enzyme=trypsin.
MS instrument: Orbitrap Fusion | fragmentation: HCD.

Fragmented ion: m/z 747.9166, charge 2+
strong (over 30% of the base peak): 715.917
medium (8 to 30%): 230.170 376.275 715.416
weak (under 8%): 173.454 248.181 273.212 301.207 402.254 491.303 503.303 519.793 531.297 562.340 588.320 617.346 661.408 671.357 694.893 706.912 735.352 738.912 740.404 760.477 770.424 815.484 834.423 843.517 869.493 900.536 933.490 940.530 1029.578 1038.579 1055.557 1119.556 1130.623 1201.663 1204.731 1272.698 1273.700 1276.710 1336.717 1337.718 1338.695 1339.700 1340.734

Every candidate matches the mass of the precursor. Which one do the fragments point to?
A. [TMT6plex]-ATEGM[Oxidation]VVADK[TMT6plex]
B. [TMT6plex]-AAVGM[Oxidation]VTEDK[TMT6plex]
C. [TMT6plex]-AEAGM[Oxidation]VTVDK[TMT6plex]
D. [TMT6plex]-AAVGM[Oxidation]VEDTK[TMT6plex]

A.

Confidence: very high, 99%
Ions assigned: 376.28 y1 +K[TMT6plex], 491.30 y2 +D, 562.34 y3 +A, 661.41 y4 +V, 760.48 y5 +V, 301.21 b1 +[TMT6plex]-A, 402.25 b2 +T, 531.30 b3 +E, 588.32 b4 +G, 735.35 b5 +M[Oxidation], 834.42 b6 +V, 933.49 b7 +V, 1119.56 b9 +AD, 843.52 y6-CH4SO, 900.54 y7-CH4SO, 1029.58 y8-CH4SO, 1130.62 y9-CH4SO, 671.36 b5-CH4SO, 770.42 b6-CH4SO, 869.49 b7-CH4SO, 940.53 b8-CH4SO, 1055.56 b9-CH4SO, 273.21 a1, 503.30 a3, 715.92 prec-CH4SO++, 738.91 prec-H2O++, 230.17 whole tag